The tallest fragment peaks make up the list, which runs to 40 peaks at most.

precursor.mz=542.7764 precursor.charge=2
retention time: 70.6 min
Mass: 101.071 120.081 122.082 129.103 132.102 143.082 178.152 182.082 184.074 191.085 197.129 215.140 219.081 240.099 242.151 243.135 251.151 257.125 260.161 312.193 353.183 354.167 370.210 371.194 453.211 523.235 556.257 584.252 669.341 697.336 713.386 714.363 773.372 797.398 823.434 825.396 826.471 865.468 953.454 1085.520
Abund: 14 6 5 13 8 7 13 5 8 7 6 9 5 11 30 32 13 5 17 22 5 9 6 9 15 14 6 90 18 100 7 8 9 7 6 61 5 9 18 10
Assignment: HLSDMLQQL
Match probability: 0.99
Other possibilities: -
Modified residues: none
Calculated mass: 1083.5383 Da
Mass error: -0.0 ppm
Explained intensity: 69%
Bonds covered: 6 of 8
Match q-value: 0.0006
Protein: Serine/threonine-protein kinase PLK1 (PLK1, P53350)
Species: Homo sapiens
Precursor neutral mass: 1083.538 Da
Marked peaks:
132.102 → y1
260.161 → y2
251.151 → b2
453.211 → b4
584.252 → b5
697.336 → b6
825.396 → b7
953.454 → b8
242.151 → y2-18
243.135 → y2-17
370.210 → y3-18
371.194 → y3-17
556.257 → a5
669.341 → a6
797.398 → a7
257.125 → int QQ
101.071 → imm(Q)

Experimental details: Taxonomy: Homo sapiens. Experimental condition: strain: HCT116; material: colon cancer cells. Enzyme field: none; sample not digested. The data come from Orbitrap Fusion Lumos.